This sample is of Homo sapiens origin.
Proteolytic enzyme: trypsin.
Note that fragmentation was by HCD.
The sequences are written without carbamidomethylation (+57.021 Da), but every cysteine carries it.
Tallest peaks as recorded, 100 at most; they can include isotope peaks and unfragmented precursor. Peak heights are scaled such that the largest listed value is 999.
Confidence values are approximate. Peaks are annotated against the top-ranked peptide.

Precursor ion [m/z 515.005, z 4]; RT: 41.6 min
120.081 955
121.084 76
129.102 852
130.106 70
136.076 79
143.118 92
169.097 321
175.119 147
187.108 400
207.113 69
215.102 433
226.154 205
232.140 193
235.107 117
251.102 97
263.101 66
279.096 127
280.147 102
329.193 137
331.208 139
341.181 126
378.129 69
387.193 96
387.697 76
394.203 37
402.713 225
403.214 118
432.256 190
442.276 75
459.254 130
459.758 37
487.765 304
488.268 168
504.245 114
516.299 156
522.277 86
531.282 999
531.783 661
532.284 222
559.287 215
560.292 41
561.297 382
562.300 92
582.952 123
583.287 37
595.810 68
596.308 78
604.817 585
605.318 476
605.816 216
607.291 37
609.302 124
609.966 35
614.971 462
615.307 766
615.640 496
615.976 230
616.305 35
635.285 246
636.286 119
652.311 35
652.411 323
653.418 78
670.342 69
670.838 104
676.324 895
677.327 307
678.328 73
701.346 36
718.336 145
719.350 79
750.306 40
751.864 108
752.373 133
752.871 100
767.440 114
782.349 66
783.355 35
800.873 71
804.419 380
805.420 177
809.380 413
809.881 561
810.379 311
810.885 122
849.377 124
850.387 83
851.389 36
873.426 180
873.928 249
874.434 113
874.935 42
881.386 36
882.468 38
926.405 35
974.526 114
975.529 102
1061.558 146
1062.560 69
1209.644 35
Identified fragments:
- y1+, 175.119
- y2+, 232.140
- y3+, 331.208
- y4+, 432.256
- y5+, 561.297
- y6+, 676.324
- y7+, 804.419
- y7++, 402.713
- y8++, 459.254
- y9+, 974.526
- y9++, 487.765
- y10+, 1061.558
- y10++, 531.282
- y11++, 604.817
- y12++, 670.342
- y13++, 751.864
- y14++, 809.380
- y15++, 873.426
- y16+++, 614.971
- b2+, 215.102
- b6+, 718.336
- b7+, 849.377
- y7-NH3++, 394.203
- y10-H2O++, 522.277
- y11-H2O++, 595.810
- y11-NH3++, 596.308
- y14-NH3++, 800.873
- a2+, 187.108
- int. FS-CO, 207.113
- int. PK, 226.154
- int. FS, 235.107
- int. DY-CO, 251.102
- int. DY, 279.096
- int. DPK, 341.181
- int. PKDY, 504.245
- int. PKDYM, 635.285
- int. PKDYMF, 782.349
- imm F, 120.081
- imm Y, 136.076
- imm F isotope, 121.084
- y7++ isotope, 403.214
- y8++ isotope, 459.758
- y9++ isotope, 488.268
- y10++ isotope, 531.783
- y10++ 2nd isotope, 532.284
- y5+ isotope, 562.300
- y11++ isotope, 605.318
- y11++ 2nd isotope, 605.816
- y16+++ isotope, 615.307
- y16+++ 2nd isotope, 615.640
- y16+++ 3rd isotope, 615.976
- int. PKDYM isotope, 636.286
- y12++ isotope, 670.838
- y6+ isotope, 677.327
- y6+ 2nd isotope, 678.328
- int. PKDYMF isotope, 783.355
- y7+ isotope, 805.420
- y14++ isotope, 809.881
- y14++ 2nd isotope, 810.379
- y14++ 3rd isotope, 810.885
- b7+ isotope, 850.387
- b7+ 2nd isotope, 851.389
- y15++ isotope, 873.928
- y15++ 2nd isotope, 874.434
- y15++ 3rd isotope, 874.935
- y9+ isotope, 975.529
- y10+ isotope, 1062.560
Peptide call: VDPKDYMFSGLKDETVGR [99%]
Matched intensity: 80%
Bonds covered: 16 of 17
From protein: Protein XRP2 (RP2, O75695)
Order not fixed by the main ion series: V1-D2